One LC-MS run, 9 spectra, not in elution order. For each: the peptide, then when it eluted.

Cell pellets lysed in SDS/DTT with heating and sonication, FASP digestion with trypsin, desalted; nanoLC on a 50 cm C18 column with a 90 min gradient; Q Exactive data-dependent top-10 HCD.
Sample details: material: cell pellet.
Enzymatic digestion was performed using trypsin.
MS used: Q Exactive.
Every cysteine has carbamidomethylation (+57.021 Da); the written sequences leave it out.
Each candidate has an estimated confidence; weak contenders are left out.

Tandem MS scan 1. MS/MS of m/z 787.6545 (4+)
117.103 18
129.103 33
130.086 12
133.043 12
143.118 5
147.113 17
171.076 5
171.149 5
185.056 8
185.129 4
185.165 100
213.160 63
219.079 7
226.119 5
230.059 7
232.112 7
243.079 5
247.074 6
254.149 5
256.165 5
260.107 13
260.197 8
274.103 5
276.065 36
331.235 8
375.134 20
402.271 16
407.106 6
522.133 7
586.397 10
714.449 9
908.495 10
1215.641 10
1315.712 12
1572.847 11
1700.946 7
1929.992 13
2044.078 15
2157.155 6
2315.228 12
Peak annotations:
m/z 147.113: y(1) +K
m/z 260.197: y(2) +L
m/z 331.235: y(3) +A
m/z 402.271: y(4) +A
m/z 586.397: y(6) +AI
m/z 714.449: y(7) +Q
m/z 1315.712: y(12)
m/z 1572.847: y(15) +GSI
m/z 1700.946: y(16) +K
m/z 908.495: y(17)++ +D
m/z 2044.078: y(19) +LD
m/z 2157.155: y(20) +L
m/z 2315.228: y(22) +GT
m/z 1215.641: y(23)++ +D
m/z 213.160: b(2) +LV
m/z 129.103: y(1)-H2O
m/z 130.086: y(1)-NH3
m/z 185.165: a(2)
m/z 185.129: AI internal
m/z 219.079: DM-CO internal
m/z 232.112: VC-CO internal
m/z 247.074: DM internal
m/z 256.165: AIA internal
m/z 260.107: VC internal
m/z 274.103: DGT internal
m/z 276.065: CD internal
m/z 375.134: VCD internal
m/z 407.106: CDM internal
m/z 522.133: CDMD internal
m/z 133.043: imm(C(cam))
Possible identities: {"LVVCDMDGTLLDDKGSITEENKQAIAALK": "almost certain, 99%"}
Retention time: 58.0 min

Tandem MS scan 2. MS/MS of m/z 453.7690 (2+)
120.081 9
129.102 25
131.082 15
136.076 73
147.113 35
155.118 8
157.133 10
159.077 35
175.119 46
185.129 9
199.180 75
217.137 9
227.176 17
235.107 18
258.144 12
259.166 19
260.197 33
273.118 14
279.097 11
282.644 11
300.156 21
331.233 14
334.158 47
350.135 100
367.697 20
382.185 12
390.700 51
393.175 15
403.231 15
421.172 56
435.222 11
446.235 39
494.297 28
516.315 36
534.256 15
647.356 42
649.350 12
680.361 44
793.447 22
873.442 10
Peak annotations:
m/z 147.113: y(1) +K
m/z 260.197: y(2) +I
m/z 331.233: y(3) +A
m/z 494.297: y(4) +Y
m/z 680.361: y(6) +AD
m/z 793.447: y(7) +L
m/z 227.176: b(2) +IL
m/z 129.102: y(1)-H2O
m/z 199.180: a(2)
m/z 300.156: LAD internal
m/z 350.135: ADY internal
m/z 421.172: ADYA internal
m/z 136.076: imm(Y)
Possible identities: {"ILADYAIK": "almost certain, 99%"}
Further peaks fit a co-eluting peptide: TGVMLIDR, charge 2, m/z 452.75; its peaks: b(2) 159.077, y(1) 175.119, b(3) 258.144, y(3) 403.231, y(4) 516.315, y(5) 647.356
Retention time: 42.2 min

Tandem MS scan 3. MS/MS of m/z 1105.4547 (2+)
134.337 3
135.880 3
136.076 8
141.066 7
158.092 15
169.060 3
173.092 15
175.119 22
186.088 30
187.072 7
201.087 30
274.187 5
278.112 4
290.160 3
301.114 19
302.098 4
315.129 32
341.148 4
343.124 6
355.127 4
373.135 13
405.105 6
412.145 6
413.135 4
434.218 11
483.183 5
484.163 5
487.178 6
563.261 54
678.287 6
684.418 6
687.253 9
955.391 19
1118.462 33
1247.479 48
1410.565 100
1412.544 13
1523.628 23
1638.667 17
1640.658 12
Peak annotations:
m/z 175.119: y(1) +R
m/z 274.187: y(2) +V
m/z 434.218: y(3) +C
m/z 563.261: y(4) +E
m/z 678.287: y(5) +D
m/z 955.391: y(7) +NY
m/z 1118.462: y(8) +Y
m/z 1247.479: y(9) +E
m/z 1410.565: y(10) +Y
m/z 1523.628: y(11) +I
m/z 1638.667: y(12) +D
m/z 201.087: b(2) +AE
m/z 315.129: b(3) +N
m/z 687.253: b(7)
m/z 158.092: y(1)-NH3
m/z 483.183: b(5)-H2O
m/z 484.163: b(5)-NH3
m/z 173.092: a(2)
m/z 186.088: NA internal
m/z 187.072: AD internal
m/z 278.112: YN internal
m/z 301.114: NAD internal
m/z 302.098: DAD internal
m/z 373.135: ADAD internal
m/z 405.105: DEC internal
m/z 136.076: imm(Y)
Possible identities: {"AENADADIYEYNYDECVR": "almost certain, 99%"}
Retention time: 50.2 min

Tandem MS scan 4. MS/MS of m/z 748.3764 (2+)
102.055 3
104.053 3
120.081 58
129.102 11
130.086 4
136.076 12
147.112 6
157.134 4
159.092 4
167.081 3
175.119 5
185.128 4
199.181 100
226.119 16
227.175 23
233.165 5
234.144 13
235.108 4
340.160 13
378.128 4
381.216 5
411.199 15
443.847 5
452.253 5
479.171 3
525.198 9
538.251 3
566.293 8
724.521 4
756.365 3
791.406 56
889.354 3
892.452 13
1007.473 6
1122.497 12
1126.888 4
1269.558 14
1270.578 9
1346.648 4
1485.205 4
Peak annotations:
m/z 147.112: y(1) +K
m/z 234.144: y(2) +S
m/z 381.216: y(3) +F
m/z 452.253: y(4) +A
m/z 566.293: y(5) +N
m/z 791.406: y(7) +PQ
m/z 892.452: y(8) +T
m/z 1007.473: y(9) +D
m/z 1122.497: y(10) +D
m/z 1269.558: y(11) +F
m/z 227.175: b(2) +II
m/z 129.102: y(1)-H2O
m/z 130.086: y(1)-NH3
m/z 199.181: a(2)
m/z 226.119: PQ internal
m/z 235.108: FS internal
m/z 340.160: PQN internal
m/z 378.128: FDD internal
m/z 411.199: PQNA internal
m/z 120.081: imm(F)
Possible identities: {"IIFDDTPQNAFSK": "almost certain, 99%"}
Retention time: 54.0 min

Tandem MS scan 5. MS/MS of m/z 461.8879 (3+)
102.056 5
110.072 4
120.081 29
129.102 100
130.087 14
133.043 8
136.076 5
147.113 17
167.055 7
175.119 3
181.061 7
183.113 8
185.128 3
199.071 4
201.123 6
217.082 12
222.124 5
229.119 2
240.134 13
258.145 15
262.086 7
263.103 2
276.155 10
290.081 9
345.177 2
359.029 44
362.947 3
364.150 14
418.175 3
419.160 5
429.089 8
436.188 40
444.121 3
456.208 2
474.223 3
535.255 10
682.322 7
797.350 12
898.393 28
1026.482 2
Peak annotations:
m/z 147.113: y(1) +K
m/z 276.155: y(2) +E
m/z 436.188: y(3) +C
m/z 535.255: y(4) +V
m/z 682.322: y(5) +F
m/z 797.350: y(6) +D
m/z 898.393: y(7) +T
m/z 229.119: b(2) +LD
m/z 129.102: y(1)-H2O
m/z 130.087: y(1)-NH3
m/z 258.145: y(2)-H2O
m/z 418.175: y(3)-H2O
m/z 419.160: y(3)-NH3
m/z 201.123: a(2)
m/z 456.208: parent-NH3+++
m/z 199.071: TD-H2O internal
m/z 217.082: TD internal
m/z 262.086: CE-CO internal
m/z 263.103: DF internal
m/z 290.081: CE internal
m/z 345.177: KTD internal
m/z 364.150: TDF internal
m/z 102.056: imm(E)
m/z 120.081: imm(F)
m/z 133.043: imm(C(cam))
Possible identities: {"LDEKTDFVCEK": "almost certain, 99%"}
Retention time: 31.8 min

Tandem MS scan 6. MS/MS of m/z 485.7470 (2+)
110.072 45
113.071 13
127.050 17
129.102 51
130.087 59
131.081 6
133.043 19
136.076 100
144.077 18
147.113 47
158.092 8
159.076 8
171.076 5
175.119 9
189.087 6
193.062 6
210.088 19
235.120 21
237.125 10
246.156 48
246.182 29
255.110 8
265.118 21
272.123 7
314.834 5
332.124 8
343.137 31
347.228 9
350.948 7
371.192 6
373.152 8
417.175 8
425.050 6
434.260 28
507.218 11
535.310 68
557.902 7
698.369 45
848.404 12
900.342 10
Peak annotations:
m/z 147.113: y(1) +K
m/z 246.182: y(2) +V
m/z 347.228: y(3) +T
m/z 434.260: y(4) +S
m/z 535.310: y(5) +T
m/z 698.369: y(6) +Y
m/z 129.102: y(1)-H2O
m/z 130.087: y(1)-NH3
m/z 255.110: b(3)-H2O
m/z 144.077: a(2)
m/z 131.081: GT-CO internal
m/z 159.076: GT internal
m/z 171.076: TS-H2O internal
m/z 189.087: TS internal
m/z 237.125: TY-CO internal
m/z 265.118: TY internal
m/z 136.076: imm(Y)
Possible identities: {"NGTYTSTVK": "almost certain, 99%"}
Retention time: 19.1 min

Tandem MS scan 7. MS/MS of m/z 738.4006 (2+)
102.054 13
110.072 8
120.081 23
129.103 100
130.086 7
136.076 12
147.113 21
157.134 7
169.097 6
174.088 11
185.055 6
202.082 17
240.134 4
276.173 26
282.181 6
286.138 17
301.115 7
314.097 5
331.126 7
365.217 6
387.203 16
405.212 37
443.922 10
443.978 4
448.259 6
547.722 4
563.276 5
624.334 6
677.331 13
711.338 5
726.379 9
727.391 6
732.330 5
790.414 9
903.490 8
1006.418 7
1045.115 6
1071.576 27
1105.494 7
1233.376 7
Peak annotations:
m/z 147.113: y(1) +K
m/z 448.259: y(4) +AVM
m/z 563.276: y(5) +D
m/z 677.331: y(6) +N
m/z 790.414: y(7) +I
m/z 903.490: y(8) +I
m/z 1071.576: y(10) +PA
m/z 276.173: b(2) +FK
m/z 405.212: b(3) +E
m/z 129.103: y(1)-H2O
m/z 130.086: y(1)-NH3
m/z 387.203: b(3)-H2O
m/z 282.181: PAI internal
m/z 286.138: DAV internal
m/z 301.115: NDA internal
m/z 624.334: PAIIND internal
m/z 102.054: imm(E)
m/z 120.081: imm(F)
Possible identities: {"FKEPAIINDAVMK": "almost certain, 99%"}
Retention time: 47.8 min

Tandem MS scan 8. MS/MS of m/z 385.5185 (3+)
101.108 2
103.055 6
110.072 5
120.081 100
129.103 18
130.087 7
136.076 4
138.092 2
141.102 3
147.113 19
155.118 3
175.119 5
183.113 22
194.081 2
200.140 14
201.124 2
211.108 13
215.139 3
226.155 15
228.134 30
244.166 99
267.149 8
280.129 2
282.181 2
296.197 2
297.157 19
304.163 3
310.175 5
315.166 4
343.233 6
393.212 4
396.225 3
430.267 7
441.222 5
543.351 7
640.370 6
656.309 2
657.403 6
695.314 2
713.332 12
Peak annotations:
m/z 175.119: y(1) +R
m/z 304.163: y(2) +E
m/z 441.222: y(3) +H
m/z 656.309: y(5) +SQ
m/z 713.332: y(6) +G
m/z 695.314: y(6)-H2O
m/z 267.149: a(2)
m/z 110.072: imm(H)
m/z 120.081: imm(F)
Possible identities: {"FFFGSQHER": "almost certain, 99%"}
Retention time: 38.6 min

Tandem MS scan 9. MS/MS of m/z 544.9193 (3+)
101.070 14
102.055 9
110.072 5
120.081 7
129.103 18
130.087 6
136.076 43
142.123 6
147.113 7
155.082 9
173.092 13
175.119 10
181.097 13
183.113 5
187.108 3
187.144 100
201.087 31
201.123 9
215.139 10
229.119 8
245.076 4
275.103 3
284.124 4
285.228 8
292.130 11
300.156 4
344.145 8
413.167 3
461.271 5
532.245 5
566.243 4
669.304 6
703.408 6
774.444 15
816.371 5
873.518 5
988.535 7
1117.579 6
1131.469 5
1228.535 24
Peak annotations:
m/z 175.119: y(1) +R
m/z 532.245: y(4) +QND
m/z 669.304: y(5) +H
m/z 816.371: y(6) +F
m/z 1131.469: y(9) +GEE
m/z 566.243: y(9)++
m/z 1228.535: y(10) +P
m/z 292.130: b(2) +YQ
m/z 275.103: b(2)-NH3
m/z 284.124: PGE internal
m/z 413.167: PGEE internal
m/z 101.070: imm(Q)
m/z 102.055: imm(E)
m/z 110.072: imm(H)
m/z 120.081: imm(F)
m/z 136.076: imm(Y)
Possible identities: {"YQIPGEEFHQNDR": "almost certain, 99%"}
Further peaks fit a co-eluting peptide: TIAEVEDVANKSNIK, charge 3, m/z 544.29; its peaks: y(1) 147.113, b(2) 215.139, y(4) 461.271, y(6) 703.408, y(7) 774.444, y(8) 873.518, y(9) 988.535, y(10) 1117.579
Retention time: 38.6 min